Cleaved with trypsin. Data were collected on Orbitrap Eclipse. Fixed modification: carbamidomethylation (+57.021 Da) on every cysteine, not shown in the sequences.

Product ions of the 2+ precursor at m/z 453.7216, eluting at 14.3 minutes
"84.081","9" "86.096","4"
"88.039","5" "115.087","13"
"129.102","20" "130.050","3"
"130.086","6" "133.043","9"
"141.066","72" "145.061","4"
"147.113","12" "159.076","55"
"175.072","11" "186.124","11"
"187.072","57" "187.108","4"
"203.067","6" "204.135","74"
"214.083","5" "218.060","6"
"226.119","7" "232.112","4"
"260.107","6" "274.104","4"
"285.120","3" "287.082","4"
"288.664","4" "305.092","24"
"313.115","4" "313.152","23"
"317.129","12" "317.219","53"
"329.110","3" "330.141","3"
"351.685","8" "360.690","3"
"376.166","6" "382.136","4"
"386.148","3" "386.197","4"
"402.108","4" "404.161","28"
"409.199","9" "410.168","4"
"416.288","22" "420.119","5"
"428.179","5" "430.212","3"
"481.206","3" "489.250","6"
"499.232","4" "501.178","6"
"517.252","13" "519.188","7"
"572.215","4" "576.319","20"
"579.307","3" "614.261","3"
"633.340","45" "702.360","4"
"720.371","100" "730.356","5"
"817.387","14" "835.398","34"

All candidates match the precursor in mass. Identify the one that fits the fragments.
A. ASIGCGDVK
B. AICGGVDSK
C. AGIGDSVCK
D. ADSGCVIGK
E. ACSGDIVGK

D: ADSGCVIGK. Number of matched b and y ions: 3 for A, 2 for B, 2 for C, 12 for D and 4 for E.

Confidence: 0.99
Annotation: 84.081 = imm(K-NH3), 86.096 = imm(L/I), 88.039 = imm(D), 129.102 = y1-H2O, 130.086 = y1-NH3, 133.043 = imm(C(cam)), 145.061 = internal SG, 147.113 = y1, 159.076 = a2, 175.072 = internal DS-CO, 186.124 = y2-H2O, 187.072 = b2, 187.108 = y2-NH3, 203.067 = internal DS, 204.135 = y2, 218.060 = internal GC, 232.112 = internal CV-CO, 260.107 = internal CV, 274.104 = b3, 287.082 = internal SGC-H2O, 288.664 = y5++, 305.092 = internal SGC, 313.115 = b4-H2O, 317.129 = internal GCV, 317.219 = y3, 351.685 = y7-H2O++, 360.690 = y7++, 404.161 = internal SGCV, 409.199 = y8-H2O++, 416.288 = y4, 420.119 = internal DSGC, 430.212 = internal GCVI, 572.215 = b6-H2O, 576.319 = y5, 633.340 = y6, 702.360 = y7-H2O, 720.371 = y7, 817.387 = y8-H2O, 835.398 = y8